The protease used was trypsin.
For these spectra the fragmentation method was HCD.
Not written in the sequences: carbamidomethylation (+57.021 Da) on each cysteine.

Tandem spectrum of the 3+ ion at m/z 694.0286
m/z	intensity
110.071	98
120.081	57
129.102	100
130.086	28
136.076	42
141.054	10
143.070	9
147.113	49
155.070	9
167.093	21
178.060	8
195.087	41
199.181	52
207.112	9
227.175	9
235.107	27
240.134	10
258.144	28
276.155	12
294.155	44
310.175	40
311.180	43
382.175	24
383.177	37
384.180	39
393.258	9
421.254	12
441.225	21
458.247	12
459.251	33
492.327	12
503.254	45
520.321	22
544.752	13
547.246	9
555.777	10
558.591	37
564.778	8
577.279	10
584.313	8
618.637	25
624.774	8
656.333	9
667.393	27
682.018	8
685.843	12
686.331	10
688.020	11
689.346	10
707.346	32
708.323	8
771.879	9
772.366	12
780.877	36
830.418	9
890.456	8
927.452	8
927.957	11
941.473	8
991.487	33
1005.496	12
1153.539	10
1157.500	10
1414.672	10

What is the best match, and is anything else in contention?
LLGHVFPSTHTEN(deam)ELKEK 99%

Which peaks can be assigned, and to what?
147.113 → y1
276.155 → y2
991.487 → y8
564.778 → y9(2+)
707.346 → y12(2+)
780.877 → y13(2+)
830.418 → y14(2+)
927.452 → y16(2+)
618.637 → y16(3+)
656.333 → y17(3+)
227.175 → b2
421.254 → b4
520.321 → b5
667.393 → b6
129.102 → y1-18
130.086 → y1-17
258.144 → y2-18
555.777 → y9-18(2+)
771.879 → y13-18(2+)
772.366 → y13-17(2+)
199.181 → a2
393.258 → a4
492.327 → a5
688.020 → p-18(3+)
294.155 → int(GHV)
441.225 → int(GHVF)
110.071 → H immonium
120.081 → F immonium
927.957 → y16(2+) iso1